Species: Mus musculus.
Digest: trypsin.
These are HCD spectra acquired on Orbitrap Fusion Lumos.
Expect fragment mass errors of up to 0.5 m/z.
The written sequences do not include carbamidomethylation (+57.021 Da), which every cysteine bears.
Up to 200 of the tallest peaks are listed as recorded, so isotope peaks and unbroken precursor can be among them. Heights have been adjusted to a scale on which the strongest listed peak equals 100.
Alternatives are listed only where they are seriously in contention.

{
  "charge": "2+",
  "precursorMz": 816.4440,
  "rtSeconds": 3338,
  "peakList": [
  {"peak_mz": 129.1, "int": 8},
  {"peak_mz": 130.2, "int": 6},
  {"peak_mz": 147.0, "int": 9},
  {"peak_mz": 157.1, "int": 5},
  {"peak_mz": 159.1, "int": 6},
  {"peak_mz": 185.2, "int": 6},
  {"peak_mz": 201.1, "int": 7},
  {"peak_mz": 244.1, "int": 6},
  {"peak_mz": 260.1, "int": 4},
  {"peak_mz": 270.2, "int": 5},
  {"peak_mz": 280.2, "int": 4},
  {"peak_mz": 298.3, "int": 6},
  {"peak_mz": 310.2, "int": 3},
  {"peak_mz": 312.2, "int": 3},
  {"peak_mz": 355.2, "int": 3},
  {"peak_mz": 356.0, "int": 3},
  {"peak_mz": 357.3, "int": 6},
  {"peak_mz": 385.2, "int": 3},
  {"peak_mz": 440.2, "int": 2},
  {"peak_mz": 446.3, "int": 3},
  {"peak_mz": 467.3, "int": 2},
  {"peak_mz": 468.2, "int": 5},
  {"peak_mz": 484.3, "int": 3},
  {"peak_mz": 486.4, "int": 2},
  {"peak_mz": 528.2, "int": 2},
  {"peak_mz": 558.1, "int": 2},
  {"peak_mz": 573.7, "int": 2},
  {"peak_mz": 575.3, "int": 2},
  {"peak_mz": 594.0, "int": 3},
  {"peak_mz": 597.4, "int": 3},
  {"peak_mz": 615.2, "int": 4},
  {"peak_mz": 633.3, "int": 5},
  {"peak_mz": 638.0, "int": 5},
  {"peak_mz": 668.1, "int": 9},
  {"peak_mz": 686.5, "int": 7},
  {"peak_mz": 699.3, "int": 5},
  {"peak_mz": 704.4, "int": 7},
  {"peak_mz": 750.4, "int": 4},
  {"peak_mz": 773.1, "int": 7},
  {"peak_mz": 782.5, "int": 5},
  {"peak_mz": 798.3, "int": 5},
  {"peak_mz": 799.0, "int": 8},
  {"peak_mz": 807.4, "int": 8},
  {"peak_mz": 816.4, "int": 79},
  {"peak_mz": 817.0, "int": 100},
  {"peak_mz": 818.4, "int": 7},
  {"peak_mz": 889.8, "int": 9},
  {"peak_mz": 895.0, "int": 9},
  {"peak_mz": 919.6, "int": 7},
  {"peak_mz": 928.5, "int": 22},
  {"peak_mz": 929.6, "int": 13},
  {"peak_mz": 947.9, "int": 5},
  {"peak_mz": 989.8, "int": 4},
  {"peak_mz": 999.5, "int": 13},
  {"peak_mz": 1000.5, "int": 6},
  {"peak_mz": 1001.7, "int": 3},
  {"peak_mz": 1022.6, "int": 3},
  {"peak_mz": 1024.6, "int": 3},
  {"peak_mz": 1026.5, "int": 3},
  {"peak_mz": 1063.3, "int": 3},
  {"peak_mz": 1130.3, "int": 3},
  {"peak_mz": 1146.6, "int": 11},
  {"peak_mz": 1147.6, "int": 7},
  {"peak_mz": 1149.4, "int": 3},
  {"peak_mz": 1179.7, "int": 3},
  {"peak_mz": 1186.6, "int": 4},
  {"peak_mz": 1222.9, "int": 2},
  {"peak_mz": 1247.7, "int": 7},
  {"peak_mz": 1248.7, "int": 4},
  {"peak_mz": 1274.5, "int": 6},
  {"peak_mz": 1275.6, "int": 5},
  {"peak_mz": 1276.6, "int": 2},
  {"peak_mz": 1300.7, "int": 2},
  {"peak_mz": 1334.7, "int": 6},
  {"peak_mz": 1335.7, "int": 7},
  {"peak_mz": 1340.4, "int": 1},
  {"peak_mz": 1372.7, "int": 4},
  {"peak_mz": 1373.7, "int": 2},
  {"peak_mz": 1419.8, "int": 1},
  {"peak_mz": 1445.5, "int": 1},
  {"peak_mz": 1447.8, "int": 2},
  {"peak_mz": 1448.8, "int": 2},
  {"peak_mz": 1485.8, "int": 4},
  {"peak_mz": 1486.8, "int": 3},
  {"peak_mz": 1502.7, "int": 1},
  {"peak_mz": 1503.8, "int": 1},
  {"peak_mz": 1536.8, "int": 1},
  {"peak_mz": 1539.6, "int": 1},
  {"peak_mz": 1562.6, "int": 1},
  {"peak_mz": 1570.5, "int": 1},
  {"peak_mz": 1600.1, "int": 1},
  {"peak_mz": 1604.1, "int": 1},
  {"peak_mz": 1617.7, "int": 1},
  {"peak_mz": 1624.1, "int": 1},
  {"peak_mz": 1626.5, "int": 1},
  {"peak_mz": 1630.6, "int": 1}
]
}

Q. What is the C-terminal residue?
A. That is lysine (K).

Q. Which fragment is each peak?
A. 129.1 y1-H2O+, 147.0 y1+, 157.1 a2+, 159.1 immonium W, 185.2 b2+, 260.1 y2+, 270.2 a3+, 280.2 b3-H2O+, 298.3 b3+, 357.3 a4+, 385.2 b4+, 446.3 y3+, 468.2 b5-H2O+, 486.4 b5+, 575.3 y4+, 594.0 b11++, 615.2 b6-H2O+, 633.3 b6+, 668.1 y11++, 704.4 b7+, 773.1 y13++, 807.4 prec-H2O++, 928.5 y7+, 999.5 y8+, 1000.5 y8+ isotope, 1146.6 y9+, 1147.6 y9+ isotope, 1186.6 b11+, 1247.7 y10+, 1248.7 y10+ isotope, 1334.7 y11+, 1372.7 b12+, 1373.7 b12+ isotope, 1447.8 y12+, 1448.8 y12+ isotope, 1485.8 b13+, 1486.8 b13+ isotope

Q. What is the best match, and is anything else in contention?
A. SPLSTFAPQKEWIK - confident

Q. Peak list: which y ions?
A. y1, y2, y3, y4, y7, y8, y9, y10, y11, y12 and y13.